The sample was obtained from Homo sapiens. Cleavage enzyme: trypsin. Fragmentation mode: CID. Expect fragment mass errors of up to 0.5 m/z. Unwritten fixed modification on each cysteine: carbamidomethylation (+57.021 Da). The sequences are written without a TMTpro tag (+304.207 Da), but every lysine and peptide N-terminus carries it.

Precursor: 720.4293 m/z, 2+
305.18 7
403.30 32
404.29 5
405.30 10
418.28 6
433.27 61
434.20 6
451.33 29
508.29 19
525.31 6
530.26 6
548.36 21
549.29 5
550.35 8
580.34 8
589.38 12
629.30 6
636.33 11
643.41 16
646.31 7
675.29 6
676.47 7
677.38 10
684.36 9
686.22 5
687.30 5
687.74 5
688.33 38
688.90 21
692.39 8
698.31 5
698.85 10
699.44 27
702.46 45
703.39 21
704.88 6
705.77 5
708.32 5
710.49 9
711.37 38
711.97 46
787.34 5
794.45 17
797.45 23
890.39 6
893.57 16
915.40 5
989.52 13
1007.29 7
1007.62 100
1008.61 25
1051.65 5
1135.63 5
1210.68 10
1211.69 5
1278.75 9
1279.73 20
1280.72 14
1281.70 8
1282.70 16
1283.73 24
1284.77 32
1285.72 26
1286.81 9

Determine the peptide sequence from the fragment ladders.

Taking the precursor at m/z 720.4293 with its charge of 2+, we get a neutral mass of 1438.844 Da.

y ions read from the C-terminal end; the starting point is water plus a proton (19.018):
y1 451.33: +432.31 = K(+304.21)
y2 550.35: +99.02 = V
y3 710.49: +160.14 = C(+57.02)
y4 797.45: +86.96 = S
y6 1007.62: +210.17 = a gap that fits L/I + P (order open)
Step from the final y ion to the whole peptide (MH+): 432.23 = Q with the terminal +304.21

b ladder, starting at 1.007 for a proton, read from the N-terminus:
b1 433.27: +432.26 = Q with the terminal +304.21
b2 530.26: +96.99 = P
b3 643.41: +113.15 = L/I
b5 890.39: +246.98 = a gap that fits C(+57.02) + S (order open)
b6 989.52: +99.13 = V
Final b -> MH+ less water: 432.32 = K(+304.21)

Peptide match QPISCVK; calc. mass 1438.846 Da. Caveat: nothing in these steps tells L from I.

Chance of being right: 98%
Marked peaks: y6 1007.62, b1 433.27, a4 702.46, precursor-H2O++ 711.37, y1 451.33, y6 iso1 1008.61, y4 797.45, y5-NH3 893.57, b3 643.41, b6 989.52, a1 405.30, y3 710.49, y2 550.35, y3-H2O 692.39, b5 890.39, b2 530.26